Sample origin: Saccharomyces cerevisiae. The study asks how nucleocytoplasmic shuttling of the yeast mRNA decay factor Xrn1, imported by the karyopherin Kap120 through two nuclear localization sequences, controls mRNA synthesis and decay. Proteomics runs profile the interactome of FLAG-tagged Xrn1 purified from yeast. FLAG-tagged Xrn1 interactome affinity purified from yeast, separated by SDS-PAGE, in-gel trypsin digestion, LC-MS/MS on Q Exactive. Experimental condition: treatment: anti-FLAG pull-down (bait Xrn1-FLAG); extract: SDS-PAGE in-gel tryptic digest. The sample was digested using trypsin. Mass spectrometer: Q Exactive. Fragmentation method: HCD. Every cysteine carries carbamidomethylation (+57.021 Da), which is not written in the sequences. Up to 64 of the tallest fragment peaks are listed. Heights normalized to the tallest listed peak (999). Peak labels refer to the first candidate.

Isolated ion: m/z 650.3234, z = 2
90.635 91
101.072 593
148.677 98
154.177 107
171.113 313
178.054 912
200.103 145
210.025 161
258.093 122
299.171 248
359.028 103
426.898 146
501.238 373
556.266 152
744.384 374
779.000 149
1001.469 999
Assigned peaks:
1001.47: y9
101.07: Q immonium
744.38: y7
501.24: y9++
171.11: b2
299.17: b3
556.27: y10-H2O++
200.10: internal-AQ
Leading candidate: VAQPCPGETVNK (confidence 90%)
PTMs: only the fixed ones | Formula: C54H90N16O19S | Precursor error: +2.6 ppm | Matched intensity: 63% | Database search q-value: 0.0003 | Protein: Polyphosphatidylinositol phosphatase INP53 (INP53, Q12271) | Protein positions: 84-95 | Taxon: Saccharomyces cerevisiae | Order taken from the database: V1-A2, P4-C5, P6-K12